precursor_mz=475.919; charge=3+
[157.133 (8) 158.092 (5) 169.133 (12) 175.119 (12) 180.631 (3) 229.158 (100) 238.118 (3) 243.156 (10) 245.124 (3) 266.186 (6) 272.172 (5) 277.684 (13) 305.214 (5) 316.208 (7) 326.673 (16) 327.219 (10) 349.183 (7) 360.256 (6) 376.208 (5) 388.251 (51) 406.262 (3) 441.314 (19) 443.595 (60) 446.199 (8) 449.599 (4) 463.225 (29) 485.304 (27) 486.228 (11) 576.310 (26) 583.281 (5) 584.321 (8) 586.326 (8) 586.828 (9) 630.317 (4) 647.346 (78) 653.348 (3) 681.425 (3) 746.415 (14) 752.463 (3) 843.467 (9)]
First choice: (+304.21)-T(+79.97)PPVALNSSR
Posterior probability: 99%
Matched intensity: 40%
Bond coverage: 8 of 9
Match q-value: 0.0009
Order not shown by the fragments: none
Annotated peaks:
[157.133 (8) [?] 158.092 (5) [y1-NH3] 169.133 (12) [?] 175.119 (12) [y1] 180.631 (3) [?] 229.158 (100) [?] 238.118 (3) [?] 243.156 (10) [?] 245.124 (3) [y2-NH3] 266.186 (6) [?] 272.172 (5) [?] 277.684 (13) [?] 305.214 (5) [whole tag] 316.208 (7) [?] 326.673 (16) [?] 327.219 (10) [?] 349.183 (7) [y3] 360.256 (6) [?] 376.208 (5) [?] 388.251 (51) [?] 406.262 (3) [?] 441.314 (19) [?] 443.595 (60) [?] 446.199 (8) [y4-NH3] 449.599 (4) [?] 463.225 (29) [y4] 485.304 (27) [b2-H3PO4] 486.228 (11) [b1] 576.310 (26) [y5] 583.281 (5) [b2] 584.321 (8) [?] 586.326 (8) [?] 586.828 (9) [?] 630.317 (4) [y6-NH3] 647.346 (78) [y6] 653.348 (3) [?] 681.425 (3) [b4-H3PO4] 746.415 (14) [y7] 752.463 (3) [b5-H3PO4] 843.467 (9) [y8]]

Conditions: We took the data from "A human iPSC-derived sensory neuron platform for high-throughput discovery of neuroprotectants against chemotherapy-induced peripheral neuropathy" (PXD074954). Sample: Homo sapiens. Sample conditions: run type: fraction series; extract: Fe-NTA phosphopeptide enrichment; fraction: 2. enzyme=trypsin. MS instrument: Orbitrap Ascend | fragmentation: HCD.